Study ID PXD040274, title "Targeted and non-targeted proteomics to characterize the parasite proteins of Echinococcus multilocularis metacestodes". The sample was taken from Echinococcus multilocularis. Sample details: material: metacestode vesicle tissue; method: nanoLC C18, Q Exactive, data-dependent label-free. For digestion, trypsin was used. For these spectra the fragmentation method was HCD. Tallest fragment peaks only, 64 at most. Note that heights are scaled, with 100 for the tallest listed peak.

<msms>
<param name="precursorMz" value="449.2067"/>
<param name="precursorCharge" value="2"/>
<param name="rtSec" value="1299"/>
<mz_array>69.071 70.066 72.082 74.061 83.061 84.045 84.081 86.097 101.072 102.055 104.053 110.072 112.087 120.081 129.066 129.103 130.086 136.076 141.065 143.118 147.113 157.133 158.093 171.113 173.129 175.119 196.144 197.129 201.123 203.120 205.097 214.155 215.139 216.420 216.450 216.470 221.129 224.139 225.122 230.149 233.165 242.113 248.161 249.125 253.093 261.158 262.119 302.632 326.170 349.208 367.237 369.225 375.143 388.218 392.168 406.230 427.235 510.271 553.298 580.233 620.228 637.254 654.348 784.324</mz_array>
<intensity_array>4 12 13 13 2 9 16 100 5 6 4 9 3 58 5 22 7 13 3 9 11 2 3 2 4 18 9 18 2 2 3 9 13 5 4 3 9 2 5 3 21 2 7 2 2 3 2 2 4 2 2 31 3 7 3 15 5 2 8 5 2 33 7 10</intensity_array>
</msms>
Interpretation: IFGGMGC[+57.0215]R
Conf.: 0.99
Modifications: carbamidomethylation on C7
Elemental formula: C37H60N12O10S2
Calculated monoisotopic mass: 896.3997 Da
Precursor mass error: -0.9 ppm
Fragment annotation: immonium L/I = 86.097 | immonium M = 104.053 | immonium R-NH3 = 112.087 | immonium F = 120.081 | y1-NH3 = 158.093 | y1 = 175.119 | FG internal = 205.097 | a2 = 233.165 | b2 = 261.158 | FGG internal = 262.119 | y3-NH3 = 375.143 | y3 = 392.168 | y5 = 580.233 | y6-NH3 = 620.228 | y6 = 637.254 | y7 = 784.324